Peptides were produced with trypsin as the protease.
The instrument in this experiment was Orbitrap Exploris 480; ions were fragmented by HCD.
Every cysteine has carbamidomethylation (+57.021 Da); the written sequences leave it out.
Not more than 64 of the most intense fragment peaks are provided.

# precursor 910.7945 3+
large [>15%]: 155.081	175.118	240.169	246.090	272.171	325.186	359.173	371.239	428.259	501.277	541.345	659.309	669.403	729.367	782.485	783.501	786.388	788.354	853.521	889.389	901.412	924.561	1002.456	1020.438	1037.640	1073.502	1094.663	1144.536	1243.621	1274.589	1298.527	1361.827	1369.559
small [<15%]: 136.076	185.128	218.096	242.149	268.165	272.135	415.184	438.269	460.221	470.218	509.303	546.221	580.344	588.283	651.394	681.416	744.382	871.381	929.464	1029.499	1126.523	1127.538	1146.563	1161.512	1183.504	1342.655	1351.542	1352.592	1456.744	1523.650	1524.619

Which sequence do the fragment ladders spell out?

A neutral mass of 2729.362 Da follows from the precursor at m/z 910.7945 with charge 3+.

Stepping through the y ions from the C-terminus, beginning from water plus a proton (19.018):
y1 175.118: +156.100 = R
y2 272.171: +97.053 = P
y3 371.239: +99.068 = V
y4 428.259: +57.020 = G
y5 541.345: +113.086 = L/I
y6 669.403: +128.058 = Q
y7 782.485: +113.082 = L/I
y8 853.521: +71.036 = A
y9 924.561: +71.040 = A
y10 1037.640: +113.079 = L/I
y11 1094.663: +57.023 = G
y? 1361.827: +267.164 = residues not identified by this step
From the final y ion to the full peptide (MH+): 1368.54 = residues not identified by this step

b series | from N-terminus | start H+ (1.007):
b2 185.128: +184.121 = a gap that fits A + L/I (order open)
b4 415.184: +230.056 = a gap consistent with D + D
b5 546.221: +131.037 = M
b6 659.309: +113.088 = L/I
b7 788.354: +129.045 = E
b8 889.389: +101.035 = T
b9 1020.438: +131.049 = M
b10 1183.504: +163.066 = Y
b11 1298.527: +115.023 = D
b12 1369.559: +71.032 = A
b14 1523.650: +154.091 = a gap that fits G + P (order open)

Given the precursor mass, the b ion at 1523.650 and the y ion at 1094.663 break bonds that are 113.06 apart: L/I

That gives [184.121 Da][230.056 Da]MLETMYDA[154.091 Da]LGLAALQLGVPR; these steps do not settle the rest. L stands for leucine or isoleucine, which have the same mass.

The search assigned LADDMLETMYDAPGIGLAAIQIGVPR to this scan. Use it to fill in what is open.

184.121: LA, 184.121 by calculation
230.056: DD, 230.054 by calculation
154.091: PG, 154.074 by calculation
The peptide's calculated mass is 2729.377 Da.

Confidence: confident
Explained peaks: [(136.076, "imm Y"), (155.081, "internal PG"), (175.118, "y1"), (185.128, "b2"), (242.149, "internal IQ"), (268.165, "internal PGI"), (272.171, "y2"), (325.186, "internal PGIG"), (371.239, "y3"), (415.184, "b4"), (428.259, "y4"), (438.269, "internal PGIGL"), (541.345, "y5"), (546.221, "b5"), (659.309, "b6"), (669.403, "y6"), (681.416, "y14++"), (782.485, "y7"), (788.354, "b7"), (853.521, "y8"), (871.381, "b8-H2O"), (889.389, "b8"), (924.561, "y9"), (1020.438, "b9"), (1037.640, "y10"), (1094.663, "y11"), (1183.504, "b10"), (1298.527, "b11"), (1351.542, "b12-H2O"), (1361.827, "y14"), (1369.559, "b12"), (1523.650, "b14")]
Looks chimeric with: NMITGAAQMDGAILVVAATDGPMPQTR, charge 3, m/z 910.45; its peaks: b2 246.090, b3 359.173, b4 460.221, y4 501.277, b6 588.283, y6 729.367, y7 786.388, y8 901.412, y10 1073.502, y11 1144.536, b13 1274.589